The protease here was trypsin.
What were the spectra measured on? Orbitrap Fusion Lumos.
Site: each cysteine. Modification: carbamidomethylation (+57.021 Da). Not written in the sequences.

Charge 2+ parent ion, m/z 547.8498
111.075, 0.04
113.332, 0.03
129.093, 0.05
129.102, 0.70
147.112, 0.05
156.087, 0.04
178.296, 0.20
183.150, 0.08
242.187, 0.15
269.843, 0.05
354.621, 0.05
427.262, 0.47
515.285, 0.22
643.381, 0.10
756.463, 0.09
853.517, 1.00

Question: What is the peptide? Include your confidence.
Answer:
1. KIPLKPSPSK [99%]

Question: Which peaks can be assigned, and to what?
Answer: 129.102: y1-H2O, 147.112: y1, 242.187: b2, 427.262: y8(2+), 515.285: y5, 643.381: y6, 756.463: y7, 853.517: y8

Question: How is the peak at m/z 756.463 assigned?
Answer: At m/z 756.463 the ion is y7, which denotes the last 7 residues (LKPSPSK), charge 1+.

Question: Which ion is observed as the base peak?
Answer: The ion y8 accounts for m/z 853.517: the last 8 residues (PLKPSPSK), charge 1+.

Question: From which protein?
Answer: Phosphatidylinositol 4-phosphate 5-kinase type-1 alpha (PIP5K1A, Q99755), residues 452 to 461; number of other genes with the same peptide: 1.

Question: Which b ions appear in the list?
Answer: b2.